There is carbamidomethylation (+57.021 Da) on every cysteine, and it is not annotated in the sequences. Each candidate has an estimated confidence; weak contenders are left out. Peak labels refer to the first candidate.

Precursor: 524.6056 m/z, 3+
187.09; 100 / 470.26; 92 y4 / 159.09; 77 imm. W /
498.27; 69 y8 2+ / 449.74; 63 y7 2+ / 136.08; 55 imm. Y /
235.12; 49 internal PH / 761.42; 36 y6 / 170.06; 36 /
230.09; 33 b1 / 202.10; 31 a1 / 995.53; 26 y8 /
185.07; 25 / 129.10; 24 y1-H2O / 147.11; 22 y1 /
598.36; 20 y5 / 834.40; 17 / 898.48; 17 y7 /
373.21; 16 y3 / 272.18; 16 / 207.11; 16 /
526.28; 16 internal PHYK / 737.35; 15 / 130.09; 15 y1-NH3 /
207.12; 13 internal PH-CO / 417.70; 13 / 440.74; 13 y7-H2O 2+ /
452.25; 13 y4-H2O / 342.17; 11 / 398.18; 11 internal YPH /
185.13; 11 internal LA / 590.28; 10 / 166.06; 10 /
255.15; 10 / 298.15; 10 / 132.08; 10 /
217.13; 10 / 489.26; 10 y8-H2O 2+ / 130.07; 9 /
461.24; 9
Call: (+43.01)-WLAYPHYKPPEK
Conf.: 99%
Molecular formula: C77H106N18O18 | Theoretical neutral mass: 1570.7932 Da | Intensity explained: 69% | Bonds covered: 8 of 11 | Source protein: Prenylcysteine oxidase 1 (PCYOX1, Q9UHG3) | Residues: 433-444 | Organism: Homo sapiens

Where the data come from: This one is from Homo sapiens. Recorded for this sample: clinical group: histologically normal; time: adult; material: CD4+ T cells; extract: basic reversed-phase peptide fractionation; method: basic reversed-phase fractionation, LTQ Orbitrap Elite; fraction: 16. The spectra were recorded with HCD fragmentation.